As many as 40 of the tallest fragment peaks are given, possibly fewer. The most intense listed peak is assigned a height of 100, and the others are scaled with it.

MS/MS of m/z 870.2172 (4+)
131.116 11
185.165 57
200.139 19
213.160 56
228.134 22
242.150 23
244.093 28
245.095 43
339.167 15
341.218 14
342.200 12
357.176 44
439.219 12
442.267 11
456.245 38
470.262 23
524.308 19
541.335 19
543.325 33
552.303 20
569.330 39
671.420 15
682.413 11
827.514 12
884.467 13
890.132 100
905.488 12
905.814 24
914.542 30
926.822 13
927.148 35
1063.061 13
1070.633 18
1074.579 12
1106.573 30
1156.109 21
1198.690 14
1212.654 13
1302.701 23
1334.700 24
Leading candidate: VLENILQPM[Oxidation]IVSGM[Oxidation]LEHETIQGVSGVKPTGLR [99%]
Calculated mass: 3476.8371 Da | Bonds covered: 16 of 31 | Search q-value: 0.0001 | Source protein: Unconventional myosin-Va (Myo5a, Q99104) | Residues: 1614-1645 | Species: Mus musculus | Order taken from the database: V1-L2, P8-M9, G13-I20, G22-V23, G25-V26, P28-R32
Peak identities:
a2: 185.165
int. NI-CO: 200.139
b2: 213.160
int. NI: 228.134
int. LQ: 242.150
int. EN: 244.093
int. PM[Oxidation]: 245.095
int. LEN-H2O: 339.167
int. NIL: 341.218
b3: 342.200
int. LEN: 357.176
b4-NH3: 439.219
b4: 456.245
int. LENI: 470.262
a5: 541.335
y5: 543.325
b5-NH3: 552.303
b5: 569.330
y6: 671.420
b6: 682.413
y8: 827.514
y25 3+: 890.132
y9: 914.542
y20 2+: 1063.061
y11: 1070.633
y21-CH4SO 2+: 1074.579
y21 2+: 1106.573
y22 2+: 1156.109
y12: 1198.690
y23 2+: 1212.654
y25-CH4SO 2+: 1302.701
y25 2+: 1334.700

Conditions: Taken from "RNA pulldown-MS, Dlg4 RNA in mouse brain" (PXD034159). The sample was sourced from Mus musculus. Enzyme: trypsin. Instrument: Q Exactive HF.